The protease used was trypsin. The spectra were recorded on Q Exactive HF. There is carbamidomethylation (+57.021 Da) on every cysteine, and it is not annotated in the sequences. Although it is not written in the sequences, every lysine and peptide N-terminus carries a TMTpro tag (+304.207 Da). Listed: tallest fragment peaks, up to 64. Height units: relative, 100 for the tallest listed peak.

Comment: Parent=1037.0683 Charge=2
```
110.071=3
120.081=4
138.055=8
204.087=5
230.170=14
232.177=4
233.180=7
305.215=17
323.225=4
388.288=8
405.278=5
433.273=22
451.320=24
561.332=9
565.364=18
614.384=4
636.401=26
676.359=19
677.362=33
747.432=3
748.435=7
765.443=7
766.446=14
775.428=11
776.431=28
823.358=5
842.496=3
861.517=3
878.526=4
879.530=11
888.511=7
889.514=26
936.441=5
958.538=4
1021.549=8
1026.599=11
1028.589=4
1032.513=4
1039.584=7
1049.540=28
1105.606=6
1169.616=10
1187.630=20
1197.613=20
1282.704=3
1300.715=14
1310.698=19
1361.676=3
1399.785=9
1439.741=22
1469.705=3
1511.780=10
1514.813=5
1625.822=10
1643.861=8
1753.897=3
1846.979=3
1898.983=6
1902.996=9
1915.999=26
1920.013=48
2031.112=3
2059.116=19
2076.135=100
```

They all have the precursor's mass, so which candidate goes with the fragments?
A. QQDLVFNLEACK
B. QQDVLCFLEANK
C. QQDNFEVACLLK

Candidate B. Looking at matched b and y ions, we get 5 for A, 10 for B and 4 for C.

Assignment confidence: 0.99
What each peak is:
120.081	imm(F)
305.215	tag ion
405.278	a1
433.273	b1
451.320	y1
561.332	b2
565.364	y2
636.401	y3
676.359	b3
747.432	y4-H2O
765.443	y4
775.428	b4
878.526	y5
888.511	b5